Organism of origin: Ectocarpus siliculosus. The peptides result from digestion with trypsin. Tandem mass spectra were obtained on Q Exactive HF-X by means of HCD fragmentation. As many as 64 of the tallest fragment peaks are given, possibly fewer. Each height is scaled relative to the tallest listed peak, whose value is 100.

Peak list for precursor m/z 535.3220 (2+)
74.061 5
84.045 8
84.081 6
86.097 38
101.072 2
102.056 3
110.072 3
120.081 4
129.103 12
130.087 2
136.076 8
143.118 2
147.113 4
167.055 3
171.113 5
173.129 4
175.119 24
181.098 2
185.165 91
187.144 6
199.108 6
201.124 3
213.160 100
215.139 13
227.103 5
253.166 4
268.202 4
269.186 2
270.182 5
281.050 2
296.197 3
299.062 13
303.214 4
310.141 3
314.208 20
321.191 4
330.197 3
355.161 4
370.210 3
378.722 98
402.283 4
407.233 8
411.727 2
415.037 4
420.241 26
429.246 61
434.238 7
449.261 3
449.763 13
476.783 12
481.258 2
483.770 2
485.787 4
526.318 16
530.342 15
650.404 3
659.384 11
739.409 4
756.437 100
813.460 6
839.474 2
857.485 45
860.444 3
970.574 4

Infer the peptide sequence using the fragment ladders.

The neutral mass calculated from the precursor m/z 535.3220 and charge 2+ is 1068.629 Da.

Series: y; read from: C-terminus; start: water plus a proton (19.018):
y1 175.119: +156.101 = R
y2 303.214: +128.095 = K
y3 402.283: +99.069 = V
y4 530.342: +128.059 = Q
y5 659.384: +129.042 = E
y6 756.437: +97.053 = P
y7 857.485: +101.048 = T
y8 970.574: +113.089 = L/I
Remaining mass between the last y ion and MH+: 99.06 = V

Stepping through the b ions from the N-terminus, beginning from a proton (1.007):
b2 213.160: +212.153 = a gap consistent with L/I + V
b3 314.208: +101.048 = T

With a calculated mass of 1068.629 Da, VLTPEQVKR is the matched peptide. The mass differences alone cannot distinguish L from I.

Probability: 99%
Matched peaks:
m/z 74.061: immonium T
m/z 84.045: immonium E-H2O
m/z 84.081: immonium K-NH3
m/z 86.097: immonium L/I
m/z 101.072: immonium Q
m/z 102.056: immonium E
m/z 171.113: int(TP-CO)
m/z 175.119: y1
m/z 181.098: int(TP-H2O)
m/z 185.165: a2
m/z 187.144: int(LT-CO)
m/z 199.108: int(TP)
m/z 213.160: b2
m/z 215.139: int(LT)
m/z 227.103: int(PE)
m/z 296.197: b3-H2O
m/z 303.214: y2
m/z 314.208: b3
m/z 321.191: y5-H2O^2
m/z 330.197: y5^2
m/z 355.161: int(PEQ)
m/z 370.210: y6-NH3^2
m/z 378.722: y6^2
m/z 402.283: y3
m/z 420.241: y7-H2O^2
m/z 429.246: y7^2
m/z 476.783: y8-H2O^2
m/z 485.787: y8^2
m/z 526.318: prec-H2O^2
m/z 530.342: y4
m/z 659.384: y5
m/z 739.409: y6-NH3
m/z 756.437: y6
m/z 839.474: y7-H2O
m/z 857.485: y7
m/z 970.574: y8